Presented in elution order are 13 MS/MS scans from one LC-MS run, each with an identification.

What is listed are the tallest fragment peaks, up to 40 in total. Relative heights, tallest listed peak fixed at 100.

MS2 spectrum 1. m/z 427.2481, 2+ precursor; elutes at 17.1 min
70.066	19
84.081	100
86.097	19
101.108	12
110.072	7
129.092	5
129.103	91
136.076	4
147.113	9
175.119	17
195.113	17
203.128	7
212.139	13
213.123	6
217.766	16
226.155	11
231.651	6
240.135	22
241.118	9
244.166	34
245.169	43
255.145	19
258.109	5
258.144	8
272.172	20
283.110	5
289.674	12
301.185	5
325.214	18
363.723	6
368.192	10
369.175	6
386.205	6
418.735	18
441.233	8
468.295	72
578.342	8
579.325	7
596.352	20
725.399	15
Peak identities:
| m/z | ion |
|---|---|
| 84.08 | Imm-K-NH3 |
| 468.30 | y4 |
| 240.14 | b2-H2O |
| 272.17 | y2 |
| 596.35 | y5 |
| 70.07 | Imm-P |
| 255.15 | y2-NH3 |
| 418.74 | prec-NH3++ |
| 175.12 | y1 |
| 725.40 | y6 |
| 101.11 | a1 |
| 368.19 | b3-H2O |
| 241.12 | b2-NH3 |
| 258.14 | b2 |
| 579.33 | y5-NH3 |
| 369.18 | b3-NH3 |
| 386.21 | b3 |
Peptide candidates:
  KEQPVPR: confident, 99%

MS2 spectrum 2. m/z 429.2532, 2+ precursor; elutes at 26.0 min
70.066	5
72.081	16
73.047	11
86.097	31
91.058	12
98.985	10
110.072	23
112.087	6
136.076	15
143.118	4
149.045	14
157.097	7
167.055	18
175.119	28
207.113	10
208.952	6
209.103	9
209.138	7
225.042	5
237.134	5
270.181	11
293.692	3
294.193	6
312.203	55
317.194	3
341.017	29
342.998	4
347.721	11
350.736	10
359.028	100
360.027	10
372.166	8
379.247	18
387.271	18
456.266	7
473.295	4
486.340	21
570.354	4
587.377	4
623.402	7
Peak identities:
| m/z | ion |
|---|---|
| 312.20 | y5++ |
| 86.10 | Imm-L/I |
| 175.12 | y1 |
| 110.07 | Imm-H |
| 486.34 | y4 |
| 387.27 | y3 |
| 72.08 | Imm-V |
| 136.08 | Imm-Y |
| 347.72 | y6++ |
| 207.11 | a2 |
| 209.10 | int(AH) |
| 372.17 | b3 |
| 209.14 | int(HV-CO) |
| 623.40 | y5 |
| 112.09 | Imm-R-NH3 |
| 237.13 | int(HV) |
Peptide candidates:
  YAHVVLR: confident, 99%

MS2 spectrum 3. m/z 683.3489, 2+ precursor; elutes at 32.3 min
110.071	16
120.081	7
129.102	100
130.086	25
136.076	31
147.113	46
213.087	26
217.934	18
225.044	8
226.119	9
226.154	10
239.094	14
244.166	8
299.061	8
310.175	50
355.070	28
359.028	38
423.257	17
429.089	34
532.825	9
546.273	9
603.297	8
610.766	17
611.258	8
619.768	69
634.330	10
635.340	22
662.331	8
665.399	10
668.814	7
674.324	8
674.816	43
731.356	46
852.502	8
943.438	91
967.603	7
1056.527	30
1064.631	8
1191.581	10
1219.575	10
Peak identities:
| m/z | ion |
|---|---|
| 129.10 | y1-H2O |
| 943.44 | b8 |
| 310.18 | y2 |
| 147.11 | y1 |
| 731.36 | b6 |
| 136.08 | Imm-Y |
| 1056.53 | b9 |
| 213.09 | int(PD) |
| 130.09 | y1-NH3 |
| 635.34 | y5 |
| 423.26 | y3 |
| 1219.58 | b10 |
| 1191.58 | a10 |
| 546.27 | b4 |
| 226.12 | int(QP) |
| 603.30 | b5 |
| 120.08 | Imm-F |
Peptide candidates:
  NRFQGQPDIYK: confident, 99%

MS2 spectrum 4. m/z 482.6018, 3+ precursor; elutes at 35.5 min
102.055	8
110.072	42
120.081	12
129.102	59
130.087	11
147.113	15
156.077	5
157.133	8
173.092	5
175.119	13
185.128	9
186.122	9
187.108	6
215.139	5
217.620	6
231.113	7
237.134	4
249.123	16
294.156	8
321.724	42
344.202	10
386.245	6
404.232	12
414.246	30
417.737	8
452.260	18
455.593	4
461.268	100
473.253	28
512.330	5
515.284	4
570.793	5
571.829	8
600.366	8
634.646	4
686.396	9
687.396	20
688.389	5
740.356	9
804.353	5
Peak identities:
| m/z | ion |
|---|---|
| 461.27 | prec-CH4SO+++ |
| 321.72 | y5++ |
| 175.12 | y1 |
| 740.36 | b6-CH4SO |
| 102.06 | Imm-E |
| 571.83 | y9++ |
| 386.25 | y6++ |
| 512.33 | y4-NH3 |
| 804.35 | b6 |
| 515.28 | y8++ |
Peptide candidates:
  M[Oxidation]RIEEEIRVVR: probable, 90%

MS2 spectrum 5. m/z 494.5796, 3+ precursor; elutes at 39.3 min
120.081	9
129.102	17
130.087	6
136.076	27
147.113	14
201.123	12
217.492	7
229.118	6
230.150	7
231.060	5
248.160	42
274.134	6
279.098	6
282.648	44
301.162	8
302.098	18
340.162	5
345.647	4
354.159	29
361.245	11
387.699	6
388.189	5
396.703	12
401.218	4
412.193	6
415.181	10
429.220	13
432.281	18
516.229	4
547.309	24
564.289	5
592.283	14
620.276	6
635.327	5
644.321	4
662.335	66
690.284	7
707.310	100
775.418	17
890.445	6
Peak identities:
| m/z | ion |
|---|---|
| 707.31 | b6 |
| 662.34 | y6 |
| 248.16 | y2 |
| 354.16 | b6++ |
| 136.08 | Imm-Y |
| 547.31 | y5 |
| 302.10 | int(DDA) |
| 432.28 | y4 |
| 129.10 | y1-H2O |
| 775.42 | y7 |
| 592.28 | b5 |
| 147.11 | y1 |
| 429.22 | b4 |
| 201.12 | int(DI-CO) |
| 361.25 | y3 |
| 415.18 | int(IDDA) |
| 301.16 | b3 |
| 230.15 | y2-H2O |
| 690.28 | b6-NH3 |
| 890.45 | y8 |
| 412.19 | b4-NH3 |
| 229.12 | int(DI) |
| 130.09 | y1-NH3 |
| 279.10 | int(YD) |
| 564.29 | a5 |
| 231.06 | int(DD) |
| 345.65 | b6-NH3++ |
| 644.32 | y6-H2O |
Peptide candidates:
  SGRQYDIDDAITK: confident, 99%

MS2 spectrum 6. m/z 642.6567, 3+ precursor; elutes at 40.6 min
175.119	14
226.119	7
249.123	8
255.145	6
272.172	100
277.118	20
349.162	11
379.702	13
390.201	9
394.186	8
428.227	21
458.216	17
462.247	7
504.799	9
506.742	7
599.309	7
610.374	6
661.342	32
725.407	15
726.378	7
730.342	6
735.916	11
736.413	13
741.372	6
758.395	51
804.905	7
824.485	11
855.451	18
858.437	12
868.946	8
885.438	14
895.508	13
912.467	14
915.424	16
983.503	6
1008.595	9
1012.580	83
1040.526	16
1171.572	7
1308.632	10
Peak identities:
| m/z | ion |
|---|---|
| 758.40 | y6 |
| 661.34 | y5 |
| 428.23 | y7++ |
| 855.45 | y7 |
| 1040.53 | y10 |
| 885.44 | y16++ |
| 912.47 | y8 |
| 175.12 | y1 |
| 379.70 | y6++ |
| 349.16 | int(PNH) |
| 1308.63 | y12 |
| 462.25 | int(PNHI) |
| 599.31 | int(PNHIH) |
| 1171.57 | y11 |
| 226.12 | int(AGP) |
| 730.34 | int(PNHIHM) |
| 741.37 | y6-NH3 |
| 983.50 | y9 |
Peptide candidates:
  GVPNHIHMGAGPPPQFNR: confident, 99%

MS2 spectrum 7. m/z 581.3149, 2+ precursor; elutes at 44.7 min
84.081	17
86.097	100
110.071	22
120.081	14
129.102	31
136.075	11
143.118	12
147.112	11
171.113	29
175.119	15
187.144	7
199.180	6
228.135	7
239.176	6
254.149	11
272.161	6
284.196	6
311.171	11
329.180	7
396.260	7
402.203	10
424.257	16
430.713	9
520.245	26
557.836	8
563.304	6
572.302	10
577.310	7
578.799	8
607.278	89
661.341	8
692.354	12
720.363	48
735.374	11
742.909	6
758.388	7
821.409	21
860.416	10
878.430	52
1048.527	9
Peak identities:
| m/z | ion |
|---|---|
| 86.10 | Imm-L/I |
| 607.28 | y6 |
| 878.43 | y9 |
| 720.36 | y7 |
| 171.11 | b2 |
| 520.25 | y5 |
| 821.41 | y8 |
| 424.26 | b5-H2O |
| 175.12 | y1 |
| 143.12 | a2 |
| 254.15 | int(LGT-H2O) |
| 402.20 | y8-H2O++ |
| 860.42 | y9-H2O |
| 430.71 | y9-H2O++ |
| 1048.53 | y11 |
| 228.14 | int(GLG) |
| 329.18 | int(GLGT) |
| 272.16 | int(LGT) |
| 284.20 | b3 |
Peptide candidates:
  LGLGTISGNSSR: confident, 99%

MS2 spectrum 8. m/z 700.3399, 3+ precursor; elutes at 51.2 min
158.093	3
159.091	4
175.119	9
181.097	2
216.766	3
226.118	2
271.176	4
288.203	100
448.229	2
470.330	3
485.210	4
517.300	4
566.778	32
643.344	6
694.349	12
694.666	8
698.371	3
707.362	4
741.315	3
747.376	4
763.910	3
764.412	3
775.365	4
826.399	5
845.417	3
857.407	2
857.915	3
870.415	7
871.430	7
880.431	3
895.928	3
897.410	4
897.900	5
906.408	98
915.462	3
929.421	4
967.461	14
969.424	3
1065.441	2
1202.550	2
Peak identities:
| m/z | ion |
|---|---|
| 288.20 | y2 |
| 906.41 | b15++ |
| 566.78 | b9++ |
| 967.46 | y8 |
| 694.35 | y6 |
| 175.12 | y1 |
| 694.67 | prec-NH3+++ |
| 897.90 | b15-NH3++ |
| 826.40 | y14++ |
| 747.38 | b6 |
| 271.18 | y2-NH3 |
| 159.09 | Imm-W |
| 897.41 | b15-H2O++ |
| 775.37 | b13++ |
| 880.43 | y7 |
| 158.09 | y1-NH3 |
| 895.93 | y15-NH3++ |
| 448.23 | b3 |
| 1202.55 | b10-NH3 |
Peptide candidates:
  YQRGLERNDSWGSFDLR: confident, 99%

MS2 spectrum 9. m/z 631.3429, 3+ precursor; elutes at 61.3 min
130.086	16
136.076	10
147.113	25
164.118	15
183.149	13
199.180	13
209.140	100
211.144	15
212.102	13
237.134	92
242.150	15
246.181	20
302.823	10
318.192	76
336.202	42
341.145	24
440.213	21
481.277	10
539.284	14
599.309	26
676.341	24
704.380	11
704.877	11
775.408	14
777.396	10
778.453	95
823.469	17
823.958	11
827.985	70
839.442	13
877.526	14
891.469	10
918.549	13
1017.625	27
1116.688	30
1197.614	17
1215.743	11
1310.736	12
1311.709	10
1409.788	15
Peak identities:
| m/z | ion |
|---|---|
| 599.31 | b11++ |
| 823.47 | y8 |
| 1197.61 | b11 |
| 242.15 | b4++ |
| 839.44 | b16++ |
| 704.88 | b13++ 13C |
| 704.38 | b13++ |
Peptide candidates:
  KEKPDSVDGLQPLVNGVP: probable, 90%

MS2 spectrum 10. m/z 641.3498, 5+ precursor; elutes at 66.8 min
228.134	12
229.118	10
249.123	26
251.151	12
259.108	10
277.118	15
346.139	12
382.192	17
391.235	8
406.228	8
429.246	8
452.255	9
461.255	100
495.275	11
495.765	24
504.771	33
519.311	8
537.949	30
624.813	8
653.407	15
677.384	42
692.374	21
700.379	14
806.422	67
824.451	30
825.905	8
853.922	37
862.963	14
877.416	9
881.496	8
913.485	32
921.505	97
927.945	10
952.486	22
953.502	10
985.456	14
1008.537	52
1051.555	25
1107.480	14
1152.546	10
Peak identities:
| m/z | ion |
|---|---|
| 806.42 | y13++ |
| 913.49 | y15++ |
| 537.95 | y13+++ |
| 1051.56 | b10 |
| 952.49 | b9 |
| 692.37 | b7 |
| 700.38 | y11++ |
| 862.96 | y14++ |
| 953.50 | b25+++ |
Peptide candidates:
  GIDIHGVPYVINVTLPDEKQNYVHRIGR: probable, 90%

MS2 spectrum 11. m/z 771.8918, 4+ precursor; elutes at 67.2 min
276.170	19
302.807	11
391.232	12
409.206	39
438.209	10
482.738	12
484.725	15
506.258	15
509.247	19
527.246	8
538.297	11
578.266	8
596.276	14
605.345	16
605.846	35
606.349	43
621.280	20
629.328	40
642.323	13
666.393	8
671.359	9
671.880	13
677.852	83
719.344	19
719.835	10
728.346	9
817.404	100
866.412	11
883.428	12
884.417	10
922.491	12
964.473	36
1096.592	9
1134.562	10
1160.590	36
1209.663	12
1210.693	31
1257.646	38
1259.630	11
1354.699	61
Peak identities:
| m/z | ion |
|---|---|
| 817.40 | y8 |
| 677.85 | y13++ |
| 1354.70 | y13 |
| 629.33 | y12++ |
| 409.21 | y8++ |
| 1257.65 | y12 |
| 1160.59 | y11 |
| 964.47 | y9 |
| 621.28 | y6 |
| 509.25 | b6 |
| 276.17 | int(FK) |
| 719.34 | b14-H2O++ |
| 506.26 | y5 |
| 484.73 | b10++ |
| 596.28 | b7 |
| 642.32 | b18+++ |
| 391.23 | int(PPPV) |
| 482.74 | y9++ |
| 438.21 | b5 |
| 719.84 | b14-NH3++ |
| 728.35 | b14++ |
| 578.27 | b7-H2O |
Peptide candidates:
  HASAAASKEDSWTLFKPPPVFPVDNSSAK: probable, 90%

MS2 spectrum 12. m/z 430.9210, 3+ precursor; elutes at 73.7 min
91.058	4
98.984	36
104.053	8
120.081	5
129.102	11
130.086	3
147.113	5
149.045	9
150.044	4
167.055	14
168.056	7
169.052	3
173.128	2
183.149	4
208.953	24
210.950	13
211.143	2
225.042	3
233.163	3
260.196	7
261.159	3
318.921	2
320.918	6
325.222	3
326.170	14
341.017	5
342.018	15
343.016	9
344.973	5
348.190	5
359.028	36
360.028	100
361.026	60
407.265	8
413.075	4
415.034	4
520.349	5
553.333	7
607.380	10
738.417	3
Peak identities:
| m/z | ion |
|---|---|
| 129.10 | y1-H2O |
| 607.38 | y5 |
| 104.05 | Imm-M |
| 407.27 | y3 |
| 260.20 | y2 |
| 553.33 | b5 |
| 120.08 | Imm-F |
| 147.11 | y1 |
| 520.35 | y4 |
| 325.22 | b3 |
| 130.09 | y1-NH3 |
| 738.42 | y6 |
| 211.14 | b2-NH3 |
Peptide candidates:
  KVPLDMSLFLK: probable, 90%

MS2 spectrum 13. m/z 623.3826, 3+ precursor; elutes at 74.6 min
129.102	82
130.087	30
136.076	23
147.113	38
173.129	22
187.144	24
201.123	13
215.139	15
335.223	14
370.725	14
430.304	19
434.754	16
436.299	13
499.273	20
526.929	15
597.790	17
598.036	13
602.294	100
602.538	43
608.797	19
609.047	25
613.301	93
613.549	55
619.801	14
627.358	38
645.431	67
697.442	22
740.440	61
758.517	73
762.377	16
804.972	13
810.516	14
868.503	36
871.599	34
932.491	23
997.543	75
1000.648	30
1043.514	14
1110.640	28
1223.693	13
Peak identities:
| m/z | ion |
|---|---|
| 129.10 | y1-H2O |
| 997.54 | b10 |
| 758.52 | y7 |
| 645.43 | y6 |
| 740.44 | b8 |
| 627.36 | b7 |
| 147.11 | y1 |
| 868.50 | b9 |
| 871.60 | y8 |
| 1000.65 | y9 |
| 130.09 | y1-NH3 |
| 1110.64 | b11 |
| 187.14 | y3++ |
| 173.13 | int(SL-CO) |
| 499.27 | b10++ |
| 430.30 | y4 |
| 434.75 | b9++ |
| 370.73 | b8++ |
| 436.30 | y8++ |
| 804.97 | b16++ |
| 201.12 | int(SL) |
Peptide candidates:
  GSLARAALQELLSKGLIK: confident, 99%

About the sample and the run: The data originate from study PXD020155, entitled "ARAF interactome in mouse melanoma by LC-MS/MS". Sample: Mus musculus. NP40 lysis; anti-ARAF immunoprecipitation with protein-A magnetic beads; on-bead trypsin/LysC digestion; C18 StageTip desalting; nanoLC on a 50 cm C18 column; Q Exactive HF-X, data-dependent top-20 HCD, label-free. Sample conditions: strain: NRAS-mutated mouse melanoma cells; material: cultured melanoma cells; medium: HAM F-12 with 10% fetal bovine serum; extract: anti-ARAF immunoprecipitation, on-bead tryptic digest. Peptides were produced with trypsin as the protease. MS2 spectra: HCD, acquired on Q Exactive HF-X.